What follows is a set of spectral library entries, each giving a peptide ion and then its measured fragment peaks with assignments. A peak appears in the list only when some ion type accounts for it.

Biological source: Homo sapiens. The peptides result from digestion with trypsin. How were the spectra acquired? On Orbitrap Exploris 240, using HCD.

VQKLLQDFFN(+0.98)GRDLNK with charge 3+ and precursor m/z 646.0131
101.071 160 immonium Q
120.081 821 immonium F
129.102 999 y1-H2O
130.086 171 y1-NH3
147.113 221 y1
199.180 144 internal LL-CO
200.139 64 a2
211.108 275 b2-NH3
227.175 69 internal LL
228.134 456 b2
242.150 204 internal LQ
244.093 135 internal QD
261.156 138 y2
351.698 231 y6++
357.176 108 internal LQD
370.246 69 internal QKL
374.240 102 y3
409.212 115 y7++
469.313 170 b4
482.747 68 y8++
483.327 72 internal QKLL
556.283 145 y9++
668.819 81 y11-H2O++
669.312 152 y11-NH3++
677.823 78 y11++
702.389 374 y6
734.363 201 y12++
782.395 120 y13-NH3++
790.907 221 y13++
799.403 81 y7-H2O
800.391 153 y7-NH3
817.414 456 y7
825.482 71 b7
854.955 299 y14++
855.458 351 y14++ M+1
947.462 69 y8-NH3
964.485 265 y8
1111.551 141 y9
1209.553 65 y10-NH3
1226.577 156 y10
Estimated confidence: near certain

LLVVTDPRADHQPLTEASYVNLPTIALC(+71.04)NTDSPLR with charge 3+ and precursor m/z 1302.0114
136.075 96 immonium Y
175.118 111 y1
181.097 92 internal PT-H2O
199.106 90 internal PT
199.180 194 a2
227.174 434 b2
326.242 266 b3
385.254 107 y3
440.223 82 internal DPRA
472.285 441 y4
641.378 170 b6
673.366 203 b12++
705.335 275 internal PRADHQ
736.377 111 y13++
778.431 111 b14++
802.404 165 y7
820.446 86 b15-NH3++
884.463 85 b16-H2O++
893.470 132 b16++
928.984 156 b17++
963.509 213 b18-H2O++
964.005 313 b18-NH3++
972.494 129 b18++
976.449 238 y8
1045.045 213 b19-H2O++
1054.026 103 b19++
1080.597 159 b10
1089.540 252 y9
1103.565 142 b20++
1104.063 258 b20++ M+1
1160.583 653 y10
1208.613 98 b22-NH3++
1217.140 261 b22++
1217.639 596 b11
1345.721 449 b12
1374.698 77 y12
1471.749 999 y13
1584.803 85 y14
1632.301 104 y29++
1797.907 86 y16
1799.893 102 b33-H2O++
Estimated confidence: very likely